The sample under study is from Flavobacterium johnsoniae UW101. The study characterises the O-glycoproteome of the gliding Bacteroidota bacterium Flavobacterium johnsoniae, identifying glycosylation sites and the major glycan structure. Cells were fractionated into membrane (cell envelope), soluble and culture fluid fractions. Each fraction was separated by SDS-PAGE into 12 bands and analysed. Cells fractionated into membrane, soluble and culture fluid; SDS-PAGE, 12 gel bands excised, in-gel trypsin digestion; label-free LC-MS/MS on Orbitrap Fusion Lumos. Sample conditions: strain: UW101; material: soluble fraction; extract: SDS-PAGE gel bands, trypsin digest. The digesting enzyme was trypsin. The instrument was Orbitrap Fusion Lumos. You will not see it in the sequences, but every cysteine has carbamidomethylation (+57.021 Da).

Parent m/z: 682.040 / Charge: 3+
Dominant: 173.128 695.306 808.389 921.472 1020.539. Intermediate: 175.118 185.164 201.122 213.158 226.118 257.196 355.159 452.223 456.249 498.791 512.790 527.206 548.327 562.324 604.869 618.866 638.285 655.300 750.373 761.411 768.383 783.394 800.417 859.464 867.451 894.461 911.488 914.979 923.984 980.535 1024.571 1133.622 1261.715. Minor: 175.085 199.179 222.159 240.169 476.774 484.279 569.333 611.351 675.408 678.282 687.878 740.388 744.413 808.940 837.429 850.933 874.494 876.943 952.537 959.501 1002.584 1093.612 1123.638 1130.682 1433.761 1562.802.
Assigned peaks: 175.118 y(1); 185.164 internal IV-CO; 213.158 internal IV; 226.118 internal PQ; 240.169 b(2)-NH3; 257.196 b(2); 355.159 internal PQE; 452.223 y(3); 456.249 b(8)++; 512.790 b(9)++; 527.206 internal PQEGD; 562.324 b(10)++; 611.351 b(5); 618.866 b(11)++; 638.285 y(5); 655.300 internal PQEGDK; 675.408 b(12)++; 678.282 y(6)-NH3; 695.306 y(6); 783.394 b(7); 808.389 y(7); 837.429 y(15)-NH3++; 894.461 y(16)++; 911.488 b(8); 921.472 y(8); 1020.539 y(9); 1024.571 b(9); 1123.638 b(10); 1133.622 y(10); 1261.715 y(11); 1433.761 y(13); 1562.802 y(14)
Putative IDs:
1. KKPQEGDKIVILGGENYR 0.99
Formula: C90H150N26O28
Monoisotopic mass: 2043.1113 Da
Matched intensity: 70%
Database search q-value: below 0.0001
Observed mass: 2043.098 Da